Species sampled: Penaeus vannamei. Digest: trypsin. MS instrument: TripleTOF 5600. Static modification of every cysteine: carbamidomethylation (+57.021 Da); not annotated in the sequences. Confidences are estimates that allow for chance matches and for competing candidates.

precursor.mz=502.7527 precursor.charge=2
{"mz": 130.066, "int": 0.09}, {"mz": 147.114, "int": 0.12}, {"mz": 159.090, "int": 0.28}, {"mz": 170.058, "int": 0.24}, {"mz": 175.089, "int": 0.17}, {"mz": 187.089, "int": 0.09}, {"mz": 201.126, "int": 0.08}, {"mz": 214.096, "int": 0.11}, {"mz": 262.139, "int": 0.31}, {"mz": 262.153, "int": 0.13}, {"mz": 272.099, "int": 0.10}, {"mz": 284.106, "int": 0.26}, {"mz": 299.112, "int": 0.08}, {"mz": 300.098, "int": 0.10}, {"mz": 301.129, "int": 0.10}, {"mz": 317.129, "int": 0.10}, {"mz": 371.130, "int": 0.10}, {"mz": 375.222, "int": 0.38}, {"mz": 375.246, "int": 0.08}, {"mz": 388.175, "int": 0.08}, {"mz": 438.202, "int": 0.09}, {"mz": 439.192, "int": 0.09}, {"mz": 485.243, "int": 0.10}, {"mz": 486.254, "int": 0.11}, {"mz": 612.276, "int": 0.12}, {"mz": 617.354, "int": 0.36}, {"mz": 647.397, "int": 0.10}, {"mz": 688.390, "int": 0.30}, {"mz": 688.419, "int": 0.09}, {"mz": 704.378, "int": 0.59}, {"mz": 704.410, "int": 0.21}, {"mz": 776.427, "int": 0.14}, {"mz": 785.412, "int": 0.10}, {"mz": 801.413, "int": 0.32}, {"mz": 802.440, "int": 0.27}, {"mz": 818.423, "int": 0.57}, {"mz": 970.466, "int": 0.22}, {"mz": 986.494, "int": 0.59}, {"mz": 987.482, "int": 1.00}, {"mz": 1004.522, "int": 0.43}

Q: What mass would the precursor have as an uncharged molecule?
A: Neutral mass: 1003.491 Da; formula: (m/z − 1.00728) × 2.

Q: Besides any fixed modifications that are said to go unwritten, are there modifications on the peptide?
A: No.

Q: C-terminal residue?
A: Lysine, K.

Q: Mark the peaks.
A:
mz,ion
147.114,y1 +K
262.139,y2 +D
375.222,y3 +L
617.354,y5 +IE
704.378,y6 +S
818.423,y7 +N
301.129,b2 +WN
486.254,y4-18
284.106,b2-17
371.130,b3-17
612.276,b5-18
159.090,W immonium

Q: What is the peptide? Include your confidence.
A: WNSIELDK (99%)